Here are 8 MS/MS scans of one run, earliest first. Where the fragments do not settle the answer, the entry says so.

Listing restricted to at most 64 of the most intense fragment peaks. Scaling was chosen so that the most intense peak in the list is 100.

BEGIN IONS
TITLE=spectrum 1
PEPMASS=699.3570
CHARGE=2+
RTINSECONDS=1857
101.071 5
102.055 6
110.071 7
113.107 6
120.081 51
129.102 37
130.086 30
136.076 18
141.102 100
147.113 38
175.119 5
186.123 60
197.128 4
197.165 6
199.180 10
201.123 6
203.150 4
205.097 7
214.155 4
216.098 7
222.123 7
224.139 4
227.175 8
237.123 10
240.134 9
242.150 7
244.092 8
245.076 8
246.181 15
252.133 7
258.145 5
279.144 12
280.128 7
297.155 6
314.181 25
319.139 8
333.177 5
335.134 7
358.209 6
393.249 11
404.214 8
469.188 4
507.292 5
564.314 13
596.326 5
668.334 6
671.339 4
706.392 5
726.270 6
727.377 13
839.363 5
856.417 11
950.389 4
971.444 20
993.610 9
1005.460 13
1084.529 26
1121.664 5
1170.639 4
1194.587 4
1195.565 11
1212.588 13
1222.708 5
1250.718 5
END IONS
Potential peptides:
#1 (cam)-KQIDEYGNFVK, probability 80%
#2 K(cam)QIDEYGNFVK, probability 5%
Localization is not certain.
Interpreted peaks, taking the likeliest candidate: 186.123: b1 | 120.081: imm. F | 147.113: y1 | 129.102: y1-H2O | 130.086: y1-NH3 | 1084.529: y9 | 314.181: b2 | 971.444: y8 | 136.076: imm. Y | 246.181: y2 | 564.314: y5 | 1005.460: b8 | 727.377: y6 | 1212.588: y10 | 1195.565: y10-NH3 | 856.417: y7 | 393.249: y3 | 245.076: internal-DE | 319.139: internal-GNF | 335.134: internal-YGN | 242.150: internal-QI | 297.155: b2-NH3 | 102.055: imm. E | 101.071: imm. Q | 507.292: y4 | 214.155: internal-QI-CO | 1194.587: y10-H2O | 671.339: b5

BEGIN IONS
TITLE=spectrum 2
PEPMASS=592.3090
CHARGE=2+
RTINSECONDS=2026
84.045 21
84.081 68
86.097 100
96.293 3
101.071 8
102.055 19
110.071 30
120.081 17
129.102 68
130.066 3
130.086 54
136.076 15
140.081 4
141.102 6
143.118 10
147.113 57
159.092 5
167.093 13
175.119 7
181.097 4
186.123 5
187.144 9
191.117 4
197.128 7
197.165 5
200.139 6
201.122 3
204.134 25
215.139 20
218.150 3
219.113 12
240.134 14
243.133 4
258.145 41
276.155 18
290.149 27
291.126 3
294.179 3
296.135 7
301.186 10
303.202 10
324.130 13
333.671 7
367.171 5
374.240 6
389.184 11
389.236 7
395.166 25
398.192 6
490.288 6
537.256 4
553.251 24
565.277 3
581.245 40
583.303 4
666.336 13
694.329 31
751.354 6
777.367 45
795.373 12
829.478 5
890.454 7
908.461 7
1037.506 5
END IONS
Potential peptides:
#1 (cam)-HEAWITLEK, probability 50%
#2 H(cam)EAWITLEK, probability 15%
#3 HE(cam)AWITLEK, probability 10%
Localization is not certain.
Interpreted peaks, taking the likeliest candidate: 86.097: imm. L/I | 84.081: imm. K-NH3 | 129.102: y1-H2O | 147.113: y1 | 130.086: y1-NH3 | 777.367: b6-H2O | 258.145: y2-H2O | 581.245: b4 | 694.329: b5 | 110.071: imm. H | 395.166: b3 | 553.251: a4 | 84.045: imm. E-H2O | 215.139: internal-IT | 102.055: imm. E | 276.155: y2 | 167.093: a1 | 324.130: b2 | 666.336: a5 | 795.373: b6 | 389.184: b6-H2O 2+ | 187.144: internal-IT-CO | 890.454: b7-H2O | 908.461: b7 | 296.135: a2 | 389.236: y3 | 197.128: internal-IT-H2O | 398.192: b6 2+ | 490.288: y4 | 1037.506: b8 | 159.092: imm. W | 367.171: a3 | 583.303: precursor-H2O 2+ | 243.133: internal-LE | 291.126: b4 2+

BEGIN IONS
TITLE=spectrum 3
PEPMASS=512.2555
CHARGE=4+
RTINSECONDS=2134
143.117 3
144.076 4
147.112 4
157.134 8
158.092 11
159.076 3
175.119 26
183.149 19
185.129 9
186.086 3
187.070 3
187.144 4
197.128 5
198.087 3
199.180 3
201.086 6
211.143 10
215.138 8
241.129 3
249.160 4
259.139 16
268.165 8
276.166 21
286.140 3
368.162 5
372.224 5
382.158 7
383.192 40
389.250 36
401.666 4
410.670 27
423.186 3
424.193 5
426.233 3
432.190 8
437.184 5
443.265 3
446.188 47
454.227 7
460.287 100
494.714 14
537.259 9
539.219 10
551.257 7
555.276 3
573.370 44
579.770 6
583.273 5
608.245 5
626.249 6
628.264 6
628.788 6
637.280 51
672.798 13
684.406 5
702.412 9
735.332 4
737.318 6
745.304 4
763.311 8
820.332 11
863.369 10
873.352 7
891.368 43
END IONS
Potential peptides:
#1 (cam)-AGTHDSHGAPLGDAEIALTR, probability 60%
#2 AGTH(cam)DSHGAPLGDAEIALTR, probability 10%
Localization is not certain.
Interpreted peaks, taking the likeliest candidate: 460.287: y4 | 637.280: b13 2+ | 446.188: b9 2+ | 573.370: y5 | 891.368: b9 | 383.192: internal-PLGD | 389.250: y3 | 410.670: b8 2+ | 175.119: y1 | 276.166: y2 | 183.149: internal-PL-CO | 259.139: a3 | 494.714: b10 2+ | 672.798: b14 2+ | 820.332: b8 | 158.092: a2 | 539.219: b5 | 863.369: a9 | 211.143: internal-PL | 185.129: internal-IA | 702.412: y6 | 157.134: internal-IA-CO | 268.165: internal-PLG | 215.138: internal-LT | 763.311: b7 | 551.257: b11 2+ | 873.352: b9-H2O | 382.158: b7 2+ | 454.227: internal-PLGDA | 201.086: internal-AE | 579.770: b12 2+ | 737.318: b15 2+ | 626.249: b6 | 684.406: y6-H2O | 583.273: internal-PLGDAE | 424.193: b4 | 197.128: internal-LT-H2O | 437.184: b9-H2O 2+ | 372.224: y3-NH3 | 608.245: b6-H2O | 401.666: b8-H2O 2+ | 187.144: internal-LT-CO | 745.304: b7-H2O | 159.076: internal-GT | 186.086: b2 | 187.070: internal-DA | 286.140: internal-LGD | 443.265: y4-NH3

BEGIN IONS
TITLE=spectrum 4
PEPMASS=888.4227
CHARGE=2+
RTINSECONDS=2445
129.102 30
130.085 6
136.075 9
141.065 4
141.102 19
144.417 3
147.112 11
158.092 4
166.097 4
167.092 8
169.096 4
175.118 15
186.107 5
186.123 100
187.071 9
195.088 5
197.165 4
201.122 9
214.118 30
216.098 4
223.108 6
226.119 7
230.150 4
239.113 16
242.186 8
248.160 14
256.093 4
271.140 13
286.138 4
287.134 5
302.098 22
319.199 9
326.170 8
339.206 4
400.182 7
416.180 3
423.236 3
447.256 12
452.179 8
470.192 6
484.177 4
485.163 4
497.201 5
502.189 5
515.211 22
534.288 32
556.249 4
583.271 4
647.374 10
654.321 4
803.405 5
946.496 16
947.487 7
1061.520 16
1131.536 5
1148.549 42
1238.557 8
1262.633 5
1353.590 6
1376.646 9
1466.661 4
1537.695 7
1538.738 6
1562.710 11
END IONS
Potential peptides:
#1 (cam)-GVGEDISDGGNAISGAATK, probability 70%
Interpreted peaks: 186.123: a2 | 1148.549: y13 | 534.288: y6 | 129.102: y1-H2O | 214.118: b2 | 515.211: b5 | 302.098: internal-GED | 1061.520: y12 | 946.496: y11 | 248.160: y2 | 271.140: b3 | 447.256: y5 | 1562.710: y17 | 147.112: y1 | 647.374: y7 | 187.071: internal-GE | 201.122: internal-IS | 319.199: y3 | 1376.646: y15 | 400.182: b4 | 130.085: y1-NH3 | 497.201: b5-H2O | 287.134: internal-SGAA | 1131.536: y13-NH3 | 230.150: y2-H2O | 216.098: internal-SGA | 286.138: internal-VGE

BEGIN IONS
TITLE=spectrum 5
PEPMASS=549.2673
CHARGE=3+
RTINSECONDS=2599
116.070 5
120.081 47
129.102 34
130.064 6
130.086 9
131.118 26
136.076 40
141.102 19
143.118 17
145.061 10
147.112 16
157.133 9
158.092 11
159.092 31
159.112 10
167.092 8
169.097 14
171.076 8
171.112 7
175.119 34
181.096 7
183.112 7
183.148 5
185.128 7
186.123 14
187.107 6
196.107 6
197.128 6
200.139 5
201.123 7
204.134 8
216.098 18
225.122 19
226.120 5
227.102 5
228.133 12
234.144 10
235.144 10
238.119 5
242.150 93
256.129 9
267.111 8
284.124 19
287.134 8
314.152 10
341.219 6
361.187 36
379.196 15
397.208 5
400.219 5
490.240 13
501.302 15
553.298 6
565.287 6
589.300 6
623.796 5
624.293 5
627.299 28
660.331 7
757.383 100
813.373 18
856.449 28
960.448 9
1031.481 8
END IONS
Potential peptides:
#1 (cam)-DKVSQAFWHEWR, probability 50%
#2 DK(cam)VSQAFWHEWR, probability 10%
#3 D(cam)KVSQAFWHEWR, probability 5%
Localization is not certain.
Interpreted peaks, taking the likeliest candidate: 120.081: imm. F | 175.119: y1 | 159.092: imm. W | 627.299: y4 | 284.124: b2-NH3 | 813.373: y5 | 490.240: y3 | 158.092: y1-NH3 | 314.152: y4 2+ | 145.061: a1 | 960.448: y6 | 1031.481: y7 | 287.134: internal-SQA | 400.219: b3 | 624.293: y9 2+ M+1 | 623.796: y9 2+

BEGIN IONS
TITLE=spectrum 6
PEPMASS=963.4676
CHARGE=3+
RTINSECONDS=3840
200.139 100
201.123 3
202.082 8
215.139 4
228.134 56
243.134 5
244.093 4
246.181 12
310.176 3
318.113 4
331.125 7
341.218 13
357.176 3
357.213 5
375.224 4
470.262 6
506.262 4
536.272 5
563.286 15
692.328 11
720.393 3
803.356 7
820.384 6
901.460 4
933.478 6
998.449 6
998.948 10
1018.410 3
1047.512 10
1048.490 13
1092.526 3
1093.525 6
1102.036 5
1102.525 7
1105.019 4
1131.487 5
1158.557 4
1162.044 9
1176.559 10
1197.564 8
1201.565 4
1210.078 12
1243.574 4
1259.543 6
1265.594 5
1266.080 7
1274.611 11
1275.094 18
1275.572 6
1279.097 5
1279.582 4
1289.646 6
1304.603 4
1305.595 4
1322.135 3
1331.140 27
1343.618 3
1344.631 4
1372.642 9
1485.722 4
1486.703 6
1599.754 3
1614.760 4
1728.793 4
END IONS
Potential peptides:
#1 (cam)-AVIESENSAERDQLLENLQEGMEVK, probability 70%
Interpreted peaks: 200.139: a2 | 228.134: b2 | 1331.140: y23 2+ | 563.286: y5 | 341.218: b3 | 1210.078: y21 2+ | 246.181: y2 | 1274.611: y22 2+ | 692.328: y6 | 1047.512: y9 | 1176.559: y10 | 202.082: internal-NS | 1266.080: y22-NH3 2+ | 803.356: y7-NH3 | 331.125: internal-SEN | 820.384: y7 | 1289.646: y11 | 470.262: b4 | 933.478: y8 | 1093.525: y19-NH3 2+ | 1265.594: y22-H2O 2+ | 357.213: y3-H2O | 1102.036: y19 2+ | 243.134: internal-IE | 506.262: y4 | 375.224: y3 | 318.113: internal-EGM | 1201.565: y21-NH3 2+ | 215.139: internal-IE-CO | 244.093: internal-EN | 901.460: y15 2+ | 1158.557: y10-H2O | 357.176: internal-DQL | 1599.754: b14

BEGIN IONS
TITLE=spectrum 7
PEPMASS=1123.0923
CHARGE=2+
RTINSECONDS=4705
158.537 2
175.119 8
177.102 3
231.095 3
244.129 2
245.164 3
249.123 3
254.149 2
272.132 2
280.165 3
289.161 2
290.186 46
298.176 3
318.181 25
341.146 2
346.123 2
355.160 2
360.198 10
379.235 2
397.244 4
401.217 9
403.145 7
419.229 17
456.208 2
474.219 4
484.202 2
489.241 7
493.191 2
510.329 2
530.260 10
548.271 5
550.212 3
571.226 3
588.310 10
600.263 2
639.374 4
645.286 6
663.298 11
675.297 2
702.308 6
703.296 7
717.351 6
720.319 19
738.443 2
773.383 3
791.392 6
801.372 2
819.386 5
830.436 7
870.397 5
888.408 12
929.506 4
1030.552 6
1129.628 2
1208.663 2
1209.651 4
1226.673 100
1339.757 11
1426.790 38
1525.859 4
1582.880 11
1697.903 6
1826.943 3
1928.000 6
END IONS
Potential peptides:
#1 (cam)-IFTEDGVSIPVTVIEVEANR, probability 55%
Interpreted peaks: 1226.673: y11 | 290.186: a2 | 1426.790: y13 | 318.181: b2 | 720.319: b6 | 419.229: b3 | 888.408: b8-H2O | 1582.880: y15 | 663.298: b5 | 1339.757: y12 | 588.310: y5 | 360.198: y3 | 530.260: b4-H2O | 401.217: b3-H2O | 175.119: y1 | 830.436: y7 | 489.241: y4 | 403.145: internal-TEDG | 702.308: b6-H2O | 1030.552: y9 | 717.351: y6 | 791.392: a7 | 1697.903: y16 | 645.286: b5-H2O | 1928.000: y18 | 548.271: b4 | 819.386: b7 | 397.244: internal-VSIP | 1209.651: y11-NH3 | 929.506: y8 | 1525.859: y14 | 639.374: internal-PVTVIE | 1826.943: y17 | 298.176: internal-SIP | 249.123: internal-FT | 231.095: internal-TE | 280.165: internal-SIP-H2O | 346.123: internal-TED | 510.329: internal-PVTVI | 493.191: internal-FTED | 1208.663: y11-H2O | 801.372: b7-H2O | 289.161: y2 | 272.132: y2-NH3 | 1129.628: y10 | 244.129: internal-GVS

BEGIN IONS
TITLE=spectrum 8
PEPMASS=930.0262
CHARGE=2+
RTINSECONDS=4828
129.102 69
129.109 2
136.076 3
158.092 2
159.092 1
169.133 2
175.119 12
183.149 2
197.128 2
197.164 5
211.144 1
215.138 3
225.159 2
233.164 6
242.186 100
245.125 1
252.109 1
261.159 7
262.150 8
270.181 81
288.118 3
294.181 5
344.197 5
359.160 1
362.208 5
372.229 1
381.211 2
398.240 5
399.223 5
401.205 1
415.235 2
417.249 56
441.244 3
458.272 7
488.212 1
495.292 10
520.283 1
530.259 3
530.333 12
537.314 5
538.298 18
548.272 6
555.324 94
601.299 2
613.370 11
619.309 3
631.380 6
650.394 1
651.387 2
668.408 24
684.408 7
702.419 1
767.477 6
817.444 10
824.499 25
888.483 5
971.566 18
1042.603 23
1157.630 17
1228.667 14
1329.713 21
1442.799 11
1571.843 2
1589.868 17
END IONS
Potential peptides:
#1 (cam)-VIFLTADAFGVLPPVSR, probability 75%
Interpreted peaks: 242.186: a2 | 555.324: y5 | 270.181: b2 | 129.102: a1 | 417.249: b3 | 824.499: y8 | 668.408: y6 | 1042.603: y10 | 1329.713: y13 | 971.566: y9 | 538.298: y5-NH3 | 1589.868: y15 | 1157.630: y11 | 1228.667: y12 | 175.119: y1 | 530.333: b4 | 613.370: b5-H2O | 1442.799: y14 | 817.444: b7 | 262.150: y2 | 458.272: y4 | 684.408: b6-H2O | 261.159: internal-IF | 631.380: b5 | 233.164: internal-IF-CO | 767.477: y7 | 888.483: b8 | 344.197: internal-FLT-H2O | 537.314: y5-H2O | 362.208: internal-FLT | 294.181: internal-PPV | 288.118: internal-TAD | 215.138: internal-LT | 441.244: y4-NH3 | 381.211: internal-PPVS | 651.387: y6-NH3 | 1571.843: y15-H2O | 197.128: internal-PV | 158.092: y1-NH3 | 183.149: internal-LP-CO | 169.133: internal-PV-CO | 211.144: internal-LP | 245.125: y2-NH3 | 401.205: internal-LTAD | 650.394: y6-H2O | 702.419: b6

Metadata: Organism of origin: Escherichia coli. The enzyme used for digestion was trypsin. Spectra were recorded on Q Exactive using HCD fragmentation.